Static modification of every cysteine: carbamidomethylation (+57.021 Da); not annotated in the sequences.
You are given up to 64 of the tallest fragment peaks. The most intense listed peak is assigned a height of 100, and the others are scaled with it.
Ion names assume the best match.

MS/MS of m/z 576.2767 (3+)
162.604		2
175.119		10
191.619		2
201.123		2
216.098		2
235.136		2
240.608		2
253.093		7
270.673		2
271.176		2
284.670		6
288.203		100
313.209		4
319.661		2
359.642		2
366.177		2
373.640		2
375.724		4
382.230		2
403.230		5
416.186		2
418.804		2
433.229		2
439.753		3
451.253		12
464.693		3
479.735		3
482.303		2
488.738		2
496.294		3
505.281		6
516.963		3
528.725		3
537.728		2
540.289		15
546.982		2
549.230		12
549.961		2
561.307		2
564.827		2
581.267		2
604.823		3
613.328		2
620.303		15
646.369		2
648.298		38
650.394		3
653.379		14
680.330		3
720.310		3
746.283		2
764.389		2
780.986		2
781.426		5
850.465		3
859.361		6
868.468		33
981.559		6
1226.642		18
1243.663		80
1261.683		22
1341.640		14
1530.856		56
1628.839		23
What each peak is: y(1) +R at 175.12 | y(2) +I at 288.20 | y(3) +D at 403.23 | y(4) +H at 540.29 | y(5) +L at 653.38 | y(6) +Q at 781.43 | y(7) +S at 868.47 | y(8) +L at 981.56 | b(2) +RR at 313.21 | b(3)²⁺ +S(+79.97) at 240.61 | b(5) +S(+79.97)V at 746.28 | b(5)²⁺ at 373.64 | b(6) +L at 859.36 | b(8)²⁺ +SQ at 537.73 | b(11)²⁺ +LHD at 720.31 | y(2)-NH3 at 271.18 | y(7)-H2O at 850.47 | b(3)-H3PO4 at 382.23 | b(3)-H3PO4²⁺ at 191.62 | b(4)-H3PO4 at 549.23 | b(5)-H3PO4 at 648.30 | b(7)-H2O²⁺ at 464.69 | b(8)-H3PO4²⁺ at 488.74 | b(8)-H2O²⁺ at 528.73 | b(11)-H3PO4 at 1341.64 | internal LS at 201.12 | internal SQ at 216.10 | internal HD at 253.09 | internal LHD at 366.18
Match: RRS(+79.97)S(+79.97)VLSQLHDIR (99%)
Modified residues: phosphorylation on S3 and phosphorylation on S4 | Chemical formula: C65H117N25O26P2 | Monoisotopic mass: 1725.8077 Da | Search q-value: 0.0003 | Observed mass: 1725.808 Da | Residues the ladder does not order: S4-V5

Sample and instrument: Source organism: Carassius carassius. Digestion enzyme: trypsin. Measured on Q Exactive.